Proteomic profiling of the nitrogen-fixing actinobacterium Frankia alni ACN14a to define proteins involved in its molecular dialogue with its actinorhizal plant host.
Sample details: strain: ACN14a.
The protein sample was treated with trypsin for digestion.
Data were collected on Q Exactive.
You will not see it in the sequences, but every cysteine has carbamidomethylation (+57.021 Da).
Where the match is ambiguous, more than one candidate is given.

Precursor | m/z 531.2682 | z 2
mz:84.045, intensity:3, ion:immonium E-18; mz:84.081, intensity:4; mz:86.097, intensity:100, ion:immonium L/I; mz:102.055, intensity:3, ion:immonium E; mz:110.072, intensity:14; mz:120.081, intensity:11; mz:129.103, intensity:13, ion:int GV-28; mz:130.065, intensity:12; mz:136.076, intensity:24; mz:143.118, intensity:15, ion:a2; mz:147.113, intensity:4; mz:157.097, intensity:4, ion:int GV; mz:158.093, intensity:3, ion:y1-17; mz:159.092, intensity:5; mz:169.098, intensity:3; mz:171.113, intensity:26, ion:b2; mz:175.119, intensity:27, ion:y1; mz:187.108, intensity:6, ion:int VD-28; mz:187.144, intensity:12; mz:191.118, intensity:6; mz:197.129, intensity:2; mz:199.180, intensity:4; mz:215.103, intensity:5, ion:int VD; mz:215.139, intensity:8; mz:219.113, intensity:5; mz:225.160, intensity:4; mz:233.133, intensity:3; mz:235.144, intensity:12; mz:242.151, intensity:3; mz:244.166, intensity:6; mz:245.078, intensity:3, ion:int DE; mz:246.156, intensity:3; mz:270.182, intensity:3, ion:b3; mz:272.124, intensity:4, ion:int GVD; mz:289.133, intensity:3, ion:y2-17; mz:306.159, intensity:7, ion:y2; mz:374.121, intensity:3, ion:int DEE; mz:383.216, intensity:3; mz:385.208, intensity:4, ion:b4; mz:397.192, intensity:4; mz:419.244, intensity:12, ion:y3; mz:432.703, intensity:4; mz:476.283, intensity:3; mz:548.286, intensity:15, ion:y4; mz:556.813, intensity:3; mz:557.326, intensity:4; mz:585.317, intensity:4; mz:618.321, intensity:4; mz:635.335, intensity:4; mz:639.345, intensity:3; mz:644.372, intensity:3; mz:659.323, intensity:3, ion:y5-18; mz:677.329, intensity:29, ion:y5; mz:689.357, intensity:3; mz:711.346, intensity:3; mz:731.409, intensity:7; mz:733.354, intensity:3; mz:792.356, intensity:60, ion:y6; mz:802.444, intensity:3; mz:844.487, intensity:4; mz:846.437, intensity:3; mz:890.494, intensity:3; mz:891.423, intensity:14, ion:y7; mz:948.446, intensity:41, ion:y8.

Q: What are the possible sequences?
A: LGVDEELMR
How sure: 99%

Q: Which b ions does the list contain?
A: b2, b3 and b4.

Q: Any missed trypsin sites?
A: No, none.